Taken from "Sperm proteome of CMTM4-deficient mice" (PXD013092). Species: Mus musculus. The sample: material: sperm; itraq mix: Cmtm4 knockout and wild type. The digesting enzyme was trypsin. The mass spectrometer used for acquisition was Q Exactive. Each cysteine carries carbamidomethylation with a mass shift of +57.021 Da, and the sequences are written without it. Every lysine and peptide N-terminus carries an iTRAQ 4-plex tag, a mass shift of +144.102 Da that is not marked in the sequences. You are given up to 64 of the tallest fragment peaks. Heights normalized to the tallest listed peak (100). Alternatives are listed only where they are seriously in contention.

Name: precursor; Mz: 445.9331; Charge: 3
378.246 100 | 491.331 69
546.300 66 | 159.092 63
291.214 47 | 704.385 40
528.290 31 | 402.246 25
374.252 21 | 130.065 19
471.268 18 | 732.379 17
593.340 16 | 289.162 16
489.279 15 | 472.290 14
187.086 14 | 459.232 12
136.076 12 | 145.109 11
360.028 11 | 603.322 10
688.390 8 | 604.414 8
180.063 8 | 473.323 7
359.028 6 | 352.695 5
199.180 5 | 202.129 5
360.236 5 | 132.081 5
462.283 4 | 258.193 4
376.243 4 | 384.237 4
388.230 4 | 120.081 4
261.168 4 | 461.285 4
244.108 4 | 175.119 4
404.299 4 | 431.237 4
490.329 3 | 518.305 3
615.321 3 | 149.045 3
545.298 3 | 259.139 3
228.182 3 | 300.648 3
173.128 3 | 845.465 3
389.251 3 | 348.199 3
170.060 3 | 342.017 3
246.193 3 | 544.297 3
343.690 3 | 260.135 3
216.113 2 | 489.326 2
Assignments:
291.21	y1 +K
378.25	y2 +S
491.33	y3 +L
604.41	y4 +I
202.13	b1 +G
289.16	b2 +S
402.25	b3 +L
489.28	b4 +S
546.30	b5 +G
732.38	b6 +W
845.47	b7 +I
360.24	y2-H2O
473.32	y3-H2O
384.24	b3-H2O
471.27	b4-H2O
528.29	b5-H2O
261.17	a2
374.25	a3
461.29	a4
518.31	a5
704.39	a6
216.11	int. GW-CO
244.11	int. GW
159.09	imm. W
145.11	whole tag
Assignment: GSLSGWILSK (very strong)
Molecular formula: C56[13C]6H102N14[15N]2O16 | Share of listed intensity explained: 72% | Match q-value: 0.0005 | Protein: Calnexin (Canx, P35564) | Protein's organism: Mus musculus | Precursor neutral mass: 1334.777 Da | Residues the ladder does not order: none